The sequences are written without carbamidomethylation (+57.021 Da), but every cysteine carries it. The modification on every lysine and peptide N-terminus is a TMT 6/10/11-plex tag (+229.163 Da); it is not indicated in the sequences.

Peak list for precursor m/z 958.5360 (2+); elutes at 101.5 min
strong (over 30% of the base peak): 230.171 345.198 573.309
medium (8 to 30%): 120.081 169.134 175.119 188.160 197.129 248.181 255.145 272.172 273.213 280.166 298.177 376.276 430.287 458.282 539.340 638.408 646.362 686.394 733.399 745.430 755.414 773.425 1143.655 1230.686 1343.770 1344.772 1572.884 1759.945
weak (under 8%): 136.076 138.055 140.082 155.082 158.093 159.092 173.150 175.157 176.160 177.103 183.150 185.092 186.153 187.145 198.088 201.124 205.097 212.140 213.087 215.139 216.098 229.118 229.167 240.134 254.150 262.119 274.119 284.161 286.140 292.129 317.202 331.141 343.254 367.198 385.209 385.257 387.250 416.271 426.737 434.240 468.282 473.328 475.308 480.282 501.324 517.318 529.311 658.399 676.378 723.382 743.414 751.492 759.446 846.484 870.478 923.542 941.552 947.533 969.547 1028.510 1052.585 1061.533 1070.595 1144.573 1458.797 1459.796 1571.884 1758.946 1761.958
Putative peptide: DIDLSPVTIGFGSIPR
Reliability: 99%
Modified residues: only the fixed ones | Calculated monoisotopic mass: 1915.0618 Da | Precursor error: -2.3 ppm | Bond coverage: 14 of 15 | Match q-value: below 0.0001 | From protein: Cytochrome P450 2E1 (Cyp2e1, Q05421) | Position in protein: 468-483 | Species: Mus musculus | Order not fixed by the main ion series: G12-S13
Assignments: immonium F (120.08), y1-NH3 (158.09), PV-CO internal (169.13), y1 (175.12), GF-CO internal (177.10), SP internal (185.09), TI-CO internal (187.15), PV internal (197.13), LS internal (201.12), GF internal (205.10), TI internal (215.14), ID internal (229.12), intact tag (230.17), y2-NH3 (255.15), GFG internal (262.12), y2 (272.17), FGS-H2O internal (274.12), LSP-H2O internal (280.17), SPV internal (284.16), FGS internal (292.13), LSP internal (298.18), a1 (317.20), b1 (345.20), SPVT internal (385.21), y3 (385.26), a2 (430.29), b2 (458.28), PVTIG internal (468.28), y5 (529.31), b3 (573.31), a4 (658.40), y6 (676.38), b4 (686.39), y7 (733.40), a5 (745.43), b5-H2O (755.41), b5 (773.43), y8 (846.48), b6 (870.48), a7 (941.55), y9 (947.53), b7 (969.55), b8-H2O (1052.59), b8 (1070.60), y11 (1143.66), y12 (1230.69), y13 (1343.77), y13 iso1 (1344.77), y14 (1458.80), y14 iso1 (1459.80), y15 (1571.88), y15 iso1 (1572.88)

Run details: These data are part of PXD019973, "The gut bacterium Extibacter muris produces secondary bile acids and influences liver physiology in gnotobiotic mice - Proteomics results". Species: Mus musculus. Sample conditions: material: liver. The protein sample was treated with trypsin for digestion. Instrument | Q Exactive HF.